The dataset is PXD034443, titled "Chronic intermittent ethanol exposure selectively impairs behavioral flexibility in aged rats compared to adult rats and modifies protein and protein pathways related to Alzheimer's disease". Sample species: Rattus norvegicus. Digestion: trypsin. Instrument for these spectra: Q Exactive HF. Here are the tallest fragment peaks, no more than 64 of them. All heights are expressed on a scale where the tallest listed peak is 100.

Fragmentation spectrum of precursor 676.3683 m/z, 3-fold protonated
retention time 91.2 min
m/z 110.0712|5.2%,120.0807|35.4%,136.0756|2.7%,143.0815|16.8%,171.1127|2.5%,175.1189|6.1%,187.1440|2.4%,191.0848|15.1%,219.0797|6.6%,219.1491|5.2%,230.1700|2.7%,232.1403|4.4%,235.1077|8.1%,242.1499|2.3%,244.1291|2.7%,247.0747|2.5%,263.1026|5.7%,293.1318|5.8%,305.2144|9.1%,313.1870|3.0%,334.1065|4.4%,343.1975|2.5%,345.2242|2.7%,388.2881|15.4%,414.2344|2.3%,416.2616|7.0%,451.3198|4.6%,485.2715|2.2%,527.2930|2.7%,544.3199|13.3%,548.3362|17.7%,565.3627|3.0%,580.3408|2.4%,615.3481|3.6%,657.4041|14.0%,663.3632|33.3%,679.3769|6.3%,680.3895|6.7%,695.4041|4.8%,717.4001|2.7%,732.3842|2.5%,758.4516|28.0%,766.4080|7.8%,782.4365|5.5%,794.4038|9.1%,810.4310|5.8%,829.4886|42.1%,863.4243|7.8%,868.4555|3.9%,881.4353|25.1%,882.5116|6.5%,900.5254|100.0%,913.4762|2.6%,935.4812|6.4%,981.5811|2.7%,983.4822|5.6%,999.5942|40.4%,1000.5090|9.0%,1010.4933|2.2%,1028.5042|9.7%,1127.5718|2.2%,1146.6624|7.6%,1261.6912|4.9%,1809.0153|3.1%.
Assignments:
ion	m/z
y1+	175.1189
y2+	232.1403
y3+	345.2242
y4+	416.2616
y5+	544.3199
y6+	657.4041
y7+	758.4516
y8+	829.4886
y9+	900.5254
y10+	999.5942
y11+	1146.6624
y12+	1261.6912
y14+	1809.0153
b2+	219.0797
b3+	334.1065
b4+	766.4080
b5+	881.4353
b6+	1028.5042
b7+	1127.5718
y5-NH3+	527.2930
y9-H2O+	882.5116
y10-H2O+	981.5811
b5-H2O+	863.4243
b6-H2O+	1010.4933
a2+	191.0848
a6+	1000.5090
AA internal	143.0815
VA internal	171.1127
DF-CO internal	235.1077
IQ internal	242.1499
AAT internal	244.1291
MD internal	247.0747
DF internal	263.1026
IQA internal	313.1870
TIQ internal	343.1975
ATIQ internal	414.2344
DK[TMTpro] internal	548.3362
DK[TMTpro]D internal	663.3632
MDK[TMTpro] internal	679.3769
K[TMTpro]DF internal	695.4041
MDK[TMTpro]D internal	794.4038
DK[TMTpro]DF internal	810.4310
imm F	120.0807
intact tag	305.2144
Possible identities:
* SMDK[TMTpro]DFVAATIQAIGR (0.99)
Modifications: a TMTpro tag on K4
Precursor mass error: -0.6 ppm
Matched intensity: 86%
Bond coverage: 14 of 15
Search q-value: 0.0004
Species: Rattus norvegicus
Precursor neutral mass: 2026.083 Da
Order not fixed by the main ion series: S1-M2